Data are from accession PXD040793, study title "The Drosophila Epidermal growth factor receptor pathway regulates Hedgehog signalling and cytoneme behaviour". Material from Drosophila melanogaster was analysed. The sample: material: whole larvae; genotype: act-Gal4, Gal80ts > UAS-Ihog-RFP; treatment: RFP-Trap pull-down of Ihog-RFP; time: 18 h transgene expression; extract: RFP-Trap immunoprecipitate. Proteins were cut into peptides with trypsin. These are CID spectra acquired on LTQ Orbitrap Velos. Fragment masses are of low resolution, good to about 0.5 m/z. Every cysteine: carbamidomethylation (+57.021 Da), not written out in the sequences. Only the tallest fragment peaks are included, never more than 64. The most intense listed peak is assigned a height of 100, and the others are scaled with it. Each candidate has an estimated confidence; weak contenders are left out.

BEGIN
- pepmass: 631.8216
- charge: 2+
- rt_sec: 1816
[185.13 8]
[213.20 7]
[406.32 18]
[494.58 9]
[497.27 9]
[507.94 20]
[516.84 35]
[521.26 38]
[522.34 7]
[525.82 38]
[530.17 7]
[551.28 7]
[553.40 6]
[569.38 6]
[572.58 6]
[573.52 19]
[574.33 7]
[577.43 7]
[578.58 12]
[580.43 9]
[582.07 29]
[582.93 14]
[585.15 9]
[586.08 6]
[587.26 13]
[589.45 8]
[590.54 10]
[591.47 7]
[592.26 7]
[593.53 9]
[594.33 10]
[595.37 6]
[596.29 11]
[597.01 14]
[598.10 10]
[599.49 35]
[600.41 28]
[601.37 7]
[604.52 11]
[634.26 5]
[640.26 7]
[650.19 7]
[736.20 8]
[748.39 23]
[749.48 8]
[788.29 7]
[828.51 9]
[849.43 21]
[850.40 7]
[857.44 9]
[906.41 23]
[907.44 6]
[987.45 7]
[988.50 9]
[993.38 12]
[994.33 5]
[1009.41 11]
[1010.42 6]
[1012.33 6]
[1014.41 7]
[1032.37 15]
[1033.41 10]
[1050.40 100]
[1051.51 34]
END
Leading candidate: none found
Precursor neutral mass: 1261.629 Da